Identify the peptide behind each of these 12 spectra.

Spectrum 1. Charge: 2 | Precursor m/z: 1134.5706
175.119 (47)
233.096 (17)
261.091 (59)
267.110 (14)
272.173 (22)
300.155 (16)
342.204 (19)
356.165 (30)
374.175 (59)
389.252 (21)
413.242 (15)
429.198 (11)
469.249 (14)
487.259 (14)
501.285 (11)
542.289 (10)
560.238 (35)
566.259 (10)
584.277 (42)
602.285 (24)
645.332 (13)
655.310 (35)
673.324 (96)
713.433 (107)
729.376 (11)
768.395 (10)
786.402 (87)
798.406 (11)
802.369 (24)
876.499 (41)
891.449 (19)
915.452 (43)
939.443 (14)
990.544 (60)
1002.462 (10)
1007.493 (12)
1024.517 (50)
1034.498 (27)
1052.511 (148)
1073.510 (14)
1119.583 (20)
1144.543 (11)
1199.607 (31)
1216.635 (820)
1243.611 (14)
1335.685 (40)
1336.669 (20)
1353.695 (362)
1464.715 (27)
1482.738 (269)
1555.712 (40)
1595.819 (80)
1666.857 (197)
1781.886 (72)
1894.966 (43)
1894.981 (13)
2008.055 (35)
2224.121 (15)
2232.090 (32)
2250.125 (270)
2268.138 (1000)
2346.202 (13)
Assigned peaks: 175.119 is y1+ +R | 389.252 is y3+ +TI | 713.433 is y6+ +PNL | 876.499 is y7+ +Y | 990.544 is y8+ +N | 1119.583 is y9+ +E | 1216.635 is y10+ +P | 1353.695 is y11+ +H | 1482.738 is y12+ +E | 1595.819 is y13+ +I | 1666.857 is y14+ +A | 1781.886 is y15+ +D | 891.449 is y15++ | 1894.966 is y16+ +L | 2008.055 is y17+ +L | 261.091 is b2+ +EM | 374.175 is b3+ +L | 487.259 is b4+ +L | 602.285 is b5+ +D | 673.324 is b6+ +A | 786.402 is b7+ +I | 915.452 is b8+ +E | 1052.511 is b9+ +H | 1555.712 is b13+ | 1199.607 is y10-NH3+ | 1335.685 is y11-H2O+ | 1336.669 is y11-NH3+ | 1464.715 is y12-H2O+ | 356.165 is b3-H2O+ | 469.249 is b4-H2O+ | 584.277 is b5-H2O+ | 655.310 is b6-H2O+ | 768.395 is b7-H2O+ | 1034.498 is b9-H2O+ | 233.096 is a2+ | 645.332 is a6+ | 1024.517 is a9+ | 2268.138 is p+ | 267.110 is internal EH | 300.155 is internal LDA | 342.204 is internal LLD | 413.242 is internal LLDA | 429.198 is internal DAIE
Possible sequences:
1) EMLLDAIEHPENYPNLTIR: near certain
Precursor mass error: +0.5 ppm
Matched intensity: 88%
Backbone bonds with an ion: 14 of 18
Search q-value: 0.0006
Neutral mass: 2267.127 Da

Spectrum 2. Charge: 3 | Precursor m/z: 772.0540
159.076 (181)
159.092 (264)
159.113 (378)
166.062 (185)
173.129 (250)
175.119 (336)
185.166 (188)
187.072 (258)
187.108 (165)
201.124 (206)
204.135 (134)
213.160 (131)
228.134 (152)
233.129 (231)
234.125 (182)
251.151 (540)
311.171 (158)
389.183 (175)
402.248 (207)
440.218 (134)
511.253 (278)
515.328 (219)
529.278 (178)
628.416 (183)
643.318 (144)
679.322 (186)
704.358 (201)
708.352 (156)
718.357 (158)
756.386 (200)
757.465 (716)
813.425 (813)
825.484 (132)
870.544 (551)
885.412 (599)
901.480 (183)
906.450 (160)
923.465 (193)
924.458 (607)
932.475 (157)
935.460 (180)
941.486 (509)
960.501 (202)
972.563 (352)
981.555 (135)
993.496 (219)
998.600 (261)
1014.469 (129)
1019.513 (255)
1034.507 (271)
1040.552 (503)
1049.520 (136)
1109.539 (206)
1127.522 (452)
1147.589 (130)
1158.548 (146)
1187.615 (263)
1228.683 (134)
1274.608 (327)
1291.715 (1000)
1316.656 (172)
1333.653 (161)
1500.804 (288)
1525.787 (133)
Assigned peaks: 204.135 is y2+ +GK | 529.278 is y5+ +HST | 643.318 is y6+ +N | 813.425 is y8+ +GL | 941.486 is y9+ +Q | 1040.552 is y10+ +V | 1187.615 is y11+ +F | 1316.656 is y12+ +E | 251.151 is b2+ +IH | 885.412 is b7+ | 1274.608 is b10+ +IEF | 187.108 is y2-NH3+ | 923.465 is y9-H2O+ | 924.458 is y9-NH3+ | 1109.539 is b9-H2O+
Possible sequences:
1) IHTFQEEIEFVQGLNHSTGK: near certain
Precursor mass error: +0.5 ppm
Matched intensity: 31%
Backbone bonds with an ion: 10 of 19
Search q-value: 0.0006
Neutral mass: 2313.140 Da

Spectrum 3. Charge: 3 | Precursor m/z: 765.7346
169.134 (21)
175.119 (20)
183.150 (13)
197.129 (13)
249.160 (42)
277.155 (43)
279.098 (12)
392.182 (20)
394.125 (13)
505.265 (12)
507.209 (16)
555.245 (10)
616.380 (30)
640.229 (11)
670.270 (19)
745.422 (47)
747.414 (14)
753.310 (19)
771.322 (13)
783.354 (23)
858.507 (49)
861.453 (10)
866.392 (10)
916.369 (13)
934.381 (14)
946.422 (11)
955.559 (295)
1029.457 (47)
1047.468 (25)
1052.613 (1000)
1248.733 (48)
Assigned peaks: 175.119 is y1+ +R | 616.380 is y5+ | 745.422 is y6+ +E | 858.507 is y7+ +L | 955.559 is y8+ +P | 1052.613 is y9+ +P | 1248.733 is y11+ +PV | 277.155 is b2+ +LY | 505.265 is b4+ +ID | 783.354 is b6+ +YD | 946.422 is b7+ +Y | 1047.468 is b8+ +T | 1029.457 is b8-H2O+ | 249.160 is a2+ | 169.134 is internal PV-CO | 197.129 is internal PV | 279.098 is internal DY | 392.182 is internal YID | 394.125 is internal DYD | 507.209 is internal IDYD | 555.245 is internal YIDY
Possible sequences:
1) LYIDYDYTPVPPLENLTLR: near certain
Precursor mass error: -0.6 ppm
Matched intensity: 93%
Backbone bonds with an ion: 11 of 18
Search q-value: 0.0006
Neutral mass: 2294.182 Da

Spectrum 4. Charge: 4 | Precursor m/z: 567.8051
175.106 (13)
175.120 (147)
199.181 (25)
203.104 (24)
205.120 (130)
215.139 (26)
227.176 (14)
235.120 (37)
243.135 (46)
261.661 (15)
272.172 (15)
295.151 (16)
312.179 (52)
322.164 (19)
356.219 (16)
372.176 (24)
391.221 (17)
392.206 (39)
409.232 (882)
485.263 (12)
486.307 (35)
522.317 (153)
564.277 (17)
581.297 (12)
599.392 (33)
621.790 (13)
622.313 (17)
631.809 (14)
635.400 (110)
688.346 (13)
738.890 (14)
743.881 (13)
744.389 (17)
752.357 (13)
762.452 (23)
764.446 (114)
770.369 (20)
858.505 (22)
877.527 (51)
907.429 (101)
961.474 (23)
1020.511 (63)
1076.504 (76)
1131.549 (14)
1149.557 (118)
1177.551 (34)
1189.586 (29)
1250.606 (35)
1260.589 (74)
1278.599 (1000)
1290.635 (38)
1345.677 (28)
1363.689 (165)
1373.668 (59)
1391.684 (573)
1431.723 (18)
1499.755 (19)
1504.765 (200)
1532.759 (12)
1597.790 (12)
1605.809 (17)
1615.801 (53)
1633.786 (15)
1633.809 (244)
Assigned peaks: 175.120 is y1+ +R | 312.179 is y2+ +H | 409.232 is y3+ +P | 205.120 is y3++ | 522.317 is y4+ +L | 261.661 is y4++ | 635.400 is y5+ +L | 764.446 is y6+ +E | 877.527 is y7+ +L | 203.104 is b2+ +TT | 770.369 is b7+ | 907.429 is b8+ +H | 1020.511 is b9+ +I | 1149.557 is b10+ +E | 1278.599 is b11+ +E | 1391.684 is b12+ +I | 1504.765 is b13+ +L | 1633.809 is b14+ +E | 295.151 is y2-NH3+ | 391.221 is y3-H2O+ | 392.206 is y3-NH3+ | 752.357 is b7-H2O+ | 1131.549 is b10-H2O+ | 1260.589 is b11-H2O+ | 1373.668 is b12-H2O+ | 743.881 is b13-H2O++ | 1615.801 is b14-H2O+ | 175.106 is a2+ | 1250.606 is a11+ | 1363.689 is a12+ | 1605.809 is a14+ | 199.181 is internal IL-CO | 215.139 is internal TL | 227.176 is internal IL | 235.120 is internal PH | 243.135 is internal IE | 356.219 is internal EIL | 372.176 is internal IEE | 485.263 is internal IEEI | 744.389 is b13-H2O++ M+1
Possible sequences:
1) TTDTHTLHIEEILELLPHR: near certain
Precursor mass error: +0.1 ppm
Matched intensity: 90%
Backbone bonds with an ion: 13 of 18
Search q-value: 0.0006
Neutral mass: 2267.191 Da

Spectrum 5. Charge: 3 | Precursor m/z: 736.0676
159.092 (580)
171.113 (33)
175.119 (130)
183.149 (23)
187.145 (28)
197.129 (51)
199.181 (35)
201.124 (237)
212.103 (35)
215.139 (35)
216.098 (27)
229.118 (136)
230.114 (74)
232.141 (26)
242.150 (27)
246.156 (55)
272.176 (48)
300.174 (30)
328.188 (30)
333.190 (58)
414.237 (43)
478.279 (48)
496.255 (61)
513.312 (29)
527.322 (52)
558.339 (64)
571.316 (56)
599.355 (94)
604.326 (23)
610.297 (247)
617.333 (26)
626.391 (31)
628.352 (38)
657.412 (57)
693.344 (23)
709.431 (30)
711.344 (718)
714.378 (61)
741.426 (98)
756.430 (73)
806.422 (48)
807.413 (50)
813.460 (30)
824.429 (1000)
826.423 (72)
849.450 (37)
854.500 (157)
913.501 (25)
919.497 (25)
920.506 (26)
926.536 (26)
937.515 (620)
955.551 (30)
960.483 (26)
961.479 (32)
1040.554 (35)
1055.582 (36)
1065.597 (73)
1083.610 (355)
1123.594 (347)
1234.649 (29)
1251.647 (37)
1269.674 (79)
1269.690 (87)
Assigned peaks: 175.119 is y1+ +R | 246.156 is y2+ +A | 333.190 is y3+ +S | 496.255 is y4+ +Y | 610.297 is y5+ +N | 711.344 is y6+ +T | 824.429 is y7+ +L | 937.515 is y8+ +L | 1123.594 is y9+ +W | 1251.647 is y10+ +Q | 229.118 is b2+ +DI | 328.188 is b3+ +V | 571.316 is b5+ +KD | 741.426 is b7+ +GI | 854.500 is b8+ +L | 955.551 is b9+ +T | 478.279 is b9++ | 1083.610 is b10+ +Q | 1269.690 is b11+ +W | 806.422 is y7-H2O+ | 919.497 is y8-H2O+ | 1065.597 is b10-H2O+ | 201.124 is a2+ | 171.113 is internal GI | 187.145 is internal LT-CO | 197.129 is internal LT-H2O | 212.103 is internal TQ-H2O | 215.139 is internal LT | 216.098 is internal TN | 230.114 is internal TQ | 272.176 is internal WL-CO | 300.174 is internal WL | 414.237 is internal KDGI | 159.092 is imm(W) | 920.506 is y8-H2O+ M+1
Possible sequences:
1) DIVKDGILTQWLLTNYSAR: near certain
Precursor mass error: +0.7 ppm
Matched intensity: 83%
Backbone bonds with an ion: 15 of 18
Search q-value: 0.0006
Neutral mass: 2205.181 Da

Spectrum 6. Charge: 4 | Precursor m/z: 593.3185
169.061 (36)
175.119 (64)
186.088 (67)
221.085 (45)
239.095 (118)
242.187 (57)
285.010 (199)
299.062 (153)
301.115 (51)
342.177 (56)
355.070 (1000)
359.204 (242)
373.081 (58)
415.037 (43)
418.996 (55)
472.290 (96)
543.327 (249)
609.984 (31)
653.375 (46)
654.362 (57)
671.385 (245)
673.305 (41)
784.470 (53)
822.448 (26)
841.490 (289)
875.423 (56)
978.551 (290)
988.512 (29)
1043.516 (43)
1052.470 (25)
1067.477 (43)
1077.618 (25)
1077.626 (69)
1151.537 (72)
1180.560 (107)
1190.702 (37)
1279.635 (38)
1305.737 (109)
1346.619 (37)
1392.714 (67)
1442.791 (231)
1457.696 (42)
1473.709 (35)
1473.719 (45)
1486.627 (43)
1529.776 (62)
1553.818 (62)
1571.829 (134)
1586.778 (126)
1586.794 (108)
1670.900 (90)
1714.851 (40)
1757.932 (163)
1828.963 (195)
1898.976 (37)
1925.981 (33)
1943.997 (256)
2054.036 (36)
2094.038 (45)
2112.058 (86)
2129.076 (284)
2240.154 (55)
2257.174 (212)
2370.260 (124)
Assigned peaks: 175.119 is y1+ +R | 359.204 is y3+ +PS | 472.290 is y4+ +L | 543.327 is y5+ +A | 671.385 is y6+ +Q | 784.470 is y7+ +L | 841.490 is y8+ +G | 978.551 is y9+ +H | 1077.618 is y10+ +V | 1190.702 is y11+ +I | 1305.737 is y12+ +D | 653.375 is y12++ | 1442.791 is y13+ +H | 1571.829 is y14+ +E | 1670.900 is y15+ +V | 1757.932 is y16+ +S | 1828.963 is y17+ +A | 1943.997 is y18+ +D | 2129.076 is y20+ +GQ | 2257.174 is y21+ +K | 242.187 is b2+ +LK | 1180.560 is b11+ | 1392.714 is b13+ +IV | 1529.776 is b14+ +H | 1586.794 is b15+ +G | 609.984 is b17+++ +LQ | 1898.976 is b18+ +A | 342.177 is y3-NH3+ | 654.362 is y6-NH3+ | 1553.818 is y14-H2O+ | 1925.981 is y18-H2O+ | 2054.036 is y19-H2O+ | 2112.058 is y20-NH3+ | 2240.154 is y21-NH3+ | 2370.260 is p+ | 186.088 is internal GQ | 301.115 is internal GQD
Possible sequences:
1) LKGQDASVEHDIVHGLQALPSR: near certain
Precursor mass error: -0.1 ppm
Matched intensity: 63%
Backbone bonds with an ion: 19 of 21
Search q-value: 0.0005
Neutral mass: 2369.245 Da

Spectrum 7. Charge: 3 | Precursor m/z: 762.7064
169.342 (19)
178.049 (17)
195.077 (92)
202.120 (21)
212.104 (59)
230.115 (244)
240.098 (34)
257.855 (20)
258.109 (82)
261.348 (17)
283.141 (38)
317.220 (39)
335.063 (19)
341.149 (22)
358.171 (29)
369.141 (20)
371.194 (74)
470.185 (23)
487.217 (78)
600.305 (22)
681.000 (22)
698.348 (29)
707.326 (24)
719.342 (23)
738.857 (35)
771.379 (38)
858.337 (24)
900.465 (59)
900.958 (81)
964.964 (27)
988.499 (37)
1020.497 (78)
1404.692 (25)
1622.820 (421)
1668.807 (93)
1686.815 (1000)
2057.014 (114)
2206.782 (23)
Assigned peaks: 317.220 is y3+ +AVK | 1404.692 is y12+ | 1686.815 is y15+ +PNA | 900.465 is y16++ +I | 964.964 is y17++ +E | 2057.014 is y18+ +Q | 230.115 is b2+ +TQ | 358.171 is b3+ +Q | 487.217 is b4+ +E | 600.305 is b5+ +I | 1622.820 is y15-CH4SO+ | 1668.807 is y15-H2O+ | 1020.497 is y18-NH3++ | 212.104 is b2-H2O+ | 341.149 is b3-NH3+ | 470.185 is b4-NH3+ | 202.120 is a2+ | 240.098 is internal QE-H2O | 258.109 is internal QE | 283.141 is internal PNA | 371.194 is internal QEI
Possible sequences:
1) TQQEIPNAETM[Oxidation]KQTESHAVK: very likely
Precursor mass error: +0.7 ppm
Matched intensity: 83%
Backbone bonds with an ion: 6 of 19
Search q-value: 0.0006
Neutral mass: 2285.097 Da

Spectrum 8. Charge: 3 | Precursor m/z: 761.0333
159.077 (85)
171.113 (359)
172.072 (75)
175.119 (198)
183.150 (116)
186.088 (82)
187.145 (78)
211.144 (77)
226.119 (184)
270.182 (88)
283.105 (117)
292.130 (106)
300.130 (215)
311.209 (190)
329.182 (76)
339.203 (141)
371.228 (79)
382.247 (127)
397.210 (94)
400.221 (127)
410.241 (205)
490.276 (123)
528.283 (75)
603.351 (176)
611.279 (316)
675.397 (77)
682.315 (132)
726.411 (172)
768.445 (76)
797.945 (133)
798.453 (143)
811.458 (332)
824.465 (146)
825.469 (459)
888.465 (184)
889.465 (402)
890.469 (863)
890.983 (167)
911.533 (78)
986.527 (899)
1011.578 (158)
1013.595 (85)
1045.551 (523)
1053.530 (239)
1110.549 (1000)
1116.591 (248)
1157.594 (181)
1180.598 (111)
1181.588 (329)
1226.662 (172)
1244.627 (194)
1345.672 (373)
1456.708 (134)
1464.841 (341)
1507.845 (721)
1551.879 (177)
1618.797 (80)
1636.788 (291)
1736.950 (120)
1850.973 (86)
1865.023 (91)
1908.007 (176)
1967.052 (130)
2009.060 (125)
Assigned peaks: 175.119 is y1+ +R | 726.411 is y6+ | 986.527 is y8+ +PY | 1157.594 is y10+ +GN | 1244.627 is y11+ +S | 1345.672 is y12+ +T | 1636.788 is y14+ +YQ | 172.072 is b2+ +NG | 300.130 is b3+ +Q | 1456.708 is y13-NH3+ | 1618.797 is y14-H2O+ | 283.105 is b3-NH3+
Possible sequences:
1) NGQMTIYQTSGNPYGHIIMR: near certain
Precursor mass error: +0.0 ppm
Matched intensity: 21%
Backbone bonds with an ion: 9 of 19
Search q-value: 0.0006
Neutral mass: 2280.078 Da

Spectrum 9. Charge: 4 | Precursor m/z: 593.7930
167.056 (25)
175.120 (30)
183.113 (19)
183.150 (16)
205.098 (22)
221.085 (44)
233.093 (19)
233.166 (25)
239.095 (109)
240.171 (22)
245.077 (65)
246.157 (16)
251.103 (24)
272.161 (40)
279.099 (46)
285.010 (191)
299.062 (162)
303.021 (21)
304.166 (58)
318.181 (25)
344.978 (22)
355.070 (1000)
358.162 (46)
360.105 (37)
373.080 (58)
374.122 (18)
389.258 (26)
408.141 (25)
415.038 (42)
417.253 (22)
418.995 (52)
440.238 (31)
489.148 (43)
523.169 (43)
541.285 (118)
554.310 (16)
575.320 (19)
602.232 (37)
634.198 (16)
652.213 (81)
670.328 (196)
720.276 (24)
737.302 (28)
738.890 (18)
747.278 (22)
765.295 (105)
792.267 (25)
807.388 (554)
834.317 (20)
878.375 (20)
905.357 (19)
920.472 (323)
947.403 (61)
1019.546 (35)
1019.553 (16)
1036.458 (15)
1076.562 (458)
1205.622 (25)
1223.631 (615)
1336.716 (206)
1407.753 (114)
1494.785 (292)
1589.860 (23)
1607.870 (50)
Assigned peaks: 175.120 is y1+ +R | 246.157 is y2+ +A | 440.238 is y4+ +GH | 541.285 is y5+ +T | 670.328 is y6+ +E | 807.388 is y7+ +H | 920.472 is y8+ +I | 1019.546 is y9+ +V | 1076.562 is y10+ +G | 1223.631 is y11+ +F | 1336.716 is y12+ +L | 1407.753 is y13+ +A | 1494.785 is y14+ +S | 1607.870 is y15+ +L | 279.099 is b2+ +YD | 408.141 is b3+ +E | 523.169 is b4+ +D | 652.213 is b5+ +E | 765.295 is b6+ +L | 878.375 is b7+ +L | 1036.458 is b9+ +SA | 1205.622 is y11-H2O+ | 738.890 is y14-H2O++ | 1589.860 is y15-H2O+ | 634.198 is b5-H2O+ | 747.278 is b6-H2O+ | 947.403 is b8-H2O+ | 251.103 is a2+ | 737.302 is a6+ | 205.098 is internal FG | 245.077 is internal DE | 272.161 is internal LSA | 304.166 is internal FGV | 318.181 is internal LFG | 358.162 is internal DEL | 360.105 is internal DED | 374.122 is internal EDE | 417.253 is internal LFGV | 489.148 is internal DEDE
Possible sequences:
1) YDEDELLSALFGVIHETGHAR: near certain
Precursor mass error: -0.7 ppm
Matched intensity: 66%
Backbone bonds with an ion: 18 of 20
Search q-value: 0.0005
Neutral mass: 2371.143 Da

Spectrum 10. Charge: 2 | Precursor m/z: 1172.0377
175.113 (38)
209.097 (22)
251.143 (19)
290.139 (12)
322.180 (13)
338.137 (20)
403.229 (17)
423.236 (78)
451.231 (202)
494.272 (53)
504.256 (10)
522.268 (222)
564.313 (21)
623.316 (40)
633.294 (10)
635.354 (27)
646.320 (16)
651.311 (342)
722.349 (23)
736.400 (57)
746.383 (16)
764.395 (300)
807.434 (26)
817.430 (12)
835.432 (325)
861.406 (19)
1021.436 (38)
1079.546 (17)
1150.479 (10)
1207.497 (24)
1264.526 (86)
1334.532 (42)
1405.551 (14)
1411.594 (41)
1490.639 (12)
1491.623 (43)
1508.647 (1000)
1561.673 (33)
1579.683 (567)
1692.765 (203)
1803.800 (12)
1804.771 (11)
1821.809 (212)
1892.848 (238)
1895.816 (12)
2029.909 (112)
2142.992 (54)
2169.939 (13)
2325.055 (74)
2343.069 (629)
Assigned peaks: 403.229 is y3+ +IDR | 646.320 is y5+ +NE | 861.406 is y7+ +SQ | 1021.436 is y8+ +C[Carbamidomethyl] | 1150.479 is y9+ +E | 1207.497 is y10+ +G | 1264.526 is y11+ +G | 1411.594 is y12+ +F | 1508.647 is y13+ +P | 1579.683 is y14+ +A | 1692.765 is y15+ +I | 1821.809 is y16+ +E | 1892.848 is y17+ +A | 2029.909 is y18+ +H | 2142.992 is y19+ +L | 451.231 is b4+ | 522.268 is b5+ +A | 651.311 is b6+ +E | 764.395 is b7+ +I | 835.432 is b8+ +A | 1079.546 is b10+ +PF | 1490.639 is y13-H2O+ | 1491.623 is y13-NH3+ | 1561.673 is y14-H2O+ | 1803.800 is y16-H2O+ | 1804.771 is y16-NH3+ | 504.256 is b5-H2O+ | 633.294 is b6-H2O+ | 746.383 is b7-H2O+ | 423.236 is a4+ | 494.272 is a5+ | 623.316 is a6+ | 736.400 is a7+ | 807.434 is a8+ | 2343.069 is p+
Possible sequences:
1) AELHAEIAPFGGEC[Carbamidomethyl]SQNEIDR: near certain
Precursor mass error: +0.5 ppm
Matched intensity: 93%
Backbone bonds with an ion: 15 of 20
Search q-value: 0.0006
Neutral mass: 2342.061 Da

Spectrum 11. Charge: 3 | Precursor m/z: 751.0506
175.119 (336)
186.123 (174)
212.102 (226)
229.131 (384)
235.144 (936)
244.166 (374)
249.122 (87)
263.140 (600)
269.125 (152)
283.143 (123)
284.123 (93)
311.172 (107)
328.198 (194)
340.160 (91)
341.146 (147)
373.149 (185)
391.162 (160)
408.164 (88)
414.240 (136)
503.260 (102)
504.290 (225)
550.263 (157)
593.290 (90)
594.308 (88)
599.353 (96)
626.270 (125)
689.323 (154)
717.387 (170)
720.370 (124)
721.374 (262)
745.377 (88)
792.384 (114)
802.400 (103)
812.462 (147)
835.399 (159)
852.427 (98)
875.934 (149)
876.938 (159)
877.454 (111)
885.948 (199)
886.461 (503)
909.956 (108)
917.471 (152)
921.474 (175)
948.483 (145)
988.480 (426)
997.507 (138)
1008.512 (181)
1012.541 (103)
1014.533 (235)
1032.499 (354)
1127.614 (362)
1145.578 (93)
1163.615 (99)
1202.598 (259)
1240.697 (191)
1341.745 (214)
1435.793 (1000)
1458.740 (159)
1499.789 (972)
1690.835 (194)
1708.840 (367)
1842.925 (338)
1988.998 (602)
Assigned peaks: 244.166 is y2+ +PK | 886.461 is y8+ | 1014.533 is y9+ +Q | 1127.614 is y10+ +L | 1240.697 is y11+ +L | 1341.745 is y12+ +T | 885.948 is y16++ | 921.474 is y17++ +A | 1988.998 is y18+ +F | 263.140 is b2+ +VY | 997.507 is y9-NH3+ | 876.938 is y16-H2O++ | 877.454 is y16-NH3++ | 235.144 is a2+ | 745.377 is p-NH3+++ | 391.162 is internal FAGD
Possible sequences:
1) VYFAGDEQTLLQNGNQTKPK: very likely
Precursor mass error: +0.8 ppm
Matched intensity: 34%
Backbone bonds with an ion: 9 of 19
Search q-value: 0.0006
Neutral mass: 2250.130 Da

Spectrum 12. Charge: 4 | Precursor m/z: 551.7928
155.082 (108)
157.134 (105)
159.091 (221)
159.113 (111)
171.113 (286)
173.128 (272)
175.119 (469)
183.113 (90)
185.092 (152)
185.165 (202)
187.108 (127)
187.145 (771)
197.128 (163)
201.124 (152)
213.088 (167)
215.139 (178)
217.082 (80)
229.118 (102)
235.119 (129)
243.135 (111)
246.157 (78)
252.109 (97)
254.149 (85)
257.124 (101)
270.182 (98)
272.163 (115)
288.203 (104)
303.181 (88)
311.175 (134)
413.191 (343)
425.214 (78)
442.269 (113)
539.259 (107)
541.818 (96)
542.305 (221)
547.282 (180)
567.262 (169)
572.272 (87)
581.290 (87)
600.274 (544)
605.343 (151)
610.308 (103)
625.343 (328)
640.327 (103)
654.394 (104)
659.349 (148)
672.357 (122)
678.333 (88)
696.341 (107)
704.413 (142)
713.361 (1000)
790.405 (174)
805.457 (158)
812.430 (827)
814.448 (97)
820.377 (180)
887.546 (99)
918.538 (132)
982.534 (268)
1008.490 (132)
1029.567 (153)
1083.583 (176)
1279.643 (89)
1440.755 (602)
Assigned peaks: 257.124 is y4++ | 600.274 is y5+ +S | 713.361 is y6+ +L | 812.430 is y7+ +V | 982.534 is y9+ +GI | 1083.583 is y10+ +T | 413.191 is b3+ +FQH | 567.262 is b5+ +PG | 1008.490 is b10+ | 1279.643 is b13+ +LTG | 640.327 is b13++ | 696.341 is y6-NH3+ | 820.377 is b8-H2O+ | 547.282 is p-H2O++++ | 254.149 is internal GLT-H2O | 270.182 is internal GIV | 272.163 is internal GLT
Possible sequences:
1) FQHPGPSSLGLTGIVLSDNHK: near certain
Precursor mass error: +1.6 ppm
Matched intensity: 36%
Backbone bonds with an ion: 10 of 20
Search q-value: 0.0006
Neutral mass: 2203.142 Da

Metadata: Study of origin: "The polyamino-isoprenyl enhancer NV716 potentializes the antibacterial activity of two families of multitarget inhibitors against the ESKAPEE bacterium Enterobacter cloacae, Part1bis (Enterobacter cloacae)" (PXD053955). Sample origin: Enterobacter cloacae. Digestion enzyme: trypsin. The mass spectrometer used for acquisition was Q Exactive Plus. Fragment m/z values are singly charged equivalents where a charge could be assigned, and as recorded otherwise.